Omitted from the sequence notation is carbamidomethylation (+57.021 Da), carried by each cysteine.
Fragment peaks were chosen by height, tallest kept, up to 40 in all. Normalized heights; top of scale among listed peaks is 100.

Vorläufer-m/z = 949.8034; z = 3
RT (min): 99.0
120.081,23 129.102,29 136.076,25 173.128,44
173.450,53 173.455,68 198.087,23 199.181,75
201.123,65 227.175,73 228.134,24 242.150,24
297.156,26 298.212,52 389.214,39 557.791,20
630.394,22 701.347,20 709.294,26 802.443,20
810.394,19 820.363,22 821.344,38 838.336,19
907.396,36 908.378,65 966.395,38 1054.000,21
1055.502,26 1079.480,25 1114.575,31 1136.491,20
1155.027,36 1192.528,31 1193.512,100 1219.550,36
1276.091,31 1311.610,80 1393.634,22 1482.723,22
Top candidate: SLVDTNATVNVIVQSIGDISGEMN(deam)GNAK, high, 85%
Monoisotopic mass: 2846.3968 Da; Precursor mass error: -2.9 ppm; Precursor neutral mass: 2846.388 Da
Peak assignments:
m/z 389.214: y4
m/z 821.344: y8
m/z 908.378: y9
m/z 1136.491: y11
m/z 1193.512: y12
m/z 1393.634: y14
m/z 201.123: b2
m/z 701.347: b7
m/z 1114.575: b11
m/z 129.102: y1-H2O
m/z 173.128: a2

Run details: The study covers Sulfurospirillum multivorans and Sulfurospirillum cavolei NBRC 109482. Sample conditions: material: cells; extract: crude extract, short SDS gel cleanup. Proteolysis: trypsin. The measurements used Orbitrap Fusion as the mass spectrometer and HCD for fragmentation.